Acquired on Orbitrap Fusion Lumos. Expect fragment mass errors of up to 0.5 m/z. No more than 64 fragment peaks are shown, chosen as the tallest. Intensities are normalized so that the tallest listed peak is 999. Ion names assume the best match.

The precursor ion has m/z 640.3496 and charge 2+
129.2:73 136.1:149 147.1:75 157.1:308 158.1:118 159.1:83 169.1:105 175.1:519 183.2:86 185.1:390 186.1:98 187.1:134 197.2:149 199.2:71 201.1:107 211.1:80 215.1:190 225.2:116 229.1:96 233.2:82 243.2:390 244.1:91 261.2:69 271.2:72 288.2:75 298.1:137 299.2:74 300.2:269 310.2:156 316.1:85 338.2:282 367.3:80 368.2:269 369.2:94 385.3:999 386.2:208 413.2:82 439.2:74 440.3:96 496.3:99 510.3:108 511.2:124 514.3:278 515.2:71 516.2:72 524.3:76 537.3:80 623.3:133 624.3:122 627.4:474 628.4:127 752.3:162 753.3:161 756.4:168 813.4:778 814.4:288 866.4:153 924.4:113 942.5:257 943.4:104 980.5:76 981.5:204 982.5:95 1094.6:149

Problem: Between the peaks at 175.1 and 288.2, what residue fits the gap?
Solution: With a residue mass of 113.1, leucine or isoleucine (L/I) matches the gap of 113.1.

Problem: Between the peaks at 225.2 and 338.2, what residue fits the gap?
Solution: The spacing of 113.0 matches leucine or isoleucine (L/I), whose residue mass is 113.1.

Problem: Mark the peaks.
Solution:
- y_1 +R, 175.1
- y_2 +L, 288.2
- y_3 +P, 385.3
- y_4 +E, 514.3
- y_5 +L, 627.4
- y_6 +E, 756.4
- y_7 +G, 813.4
- y_8 +E, 942.5
- b_2 +(pyro)-QL, 225.2
- b_3 +L, 338.2
- b_5 +EG, 524.3
- y_1-H2O, 157.1
- y_2-NH3, 271.2
- y_3-H2O, 367.3
- y_3-NH3, 368.2
- y_4-H2O, 496.3
- y_8-H2O, 924.4
- a_2, 197.2
- a_3, 310.2
- a_4, 439.2
- y_3-NH3 iso1, 369.2
- y_3 iso1, 386.2
- y_4 iso1, 515.2
- y_5 iso1, 628.4
- y_7 iso1, 814.4
- y_8 iso1, 943.4

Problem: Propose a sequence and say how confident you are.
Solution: (pyro)-QLLEGELEPLR
Certainty: firm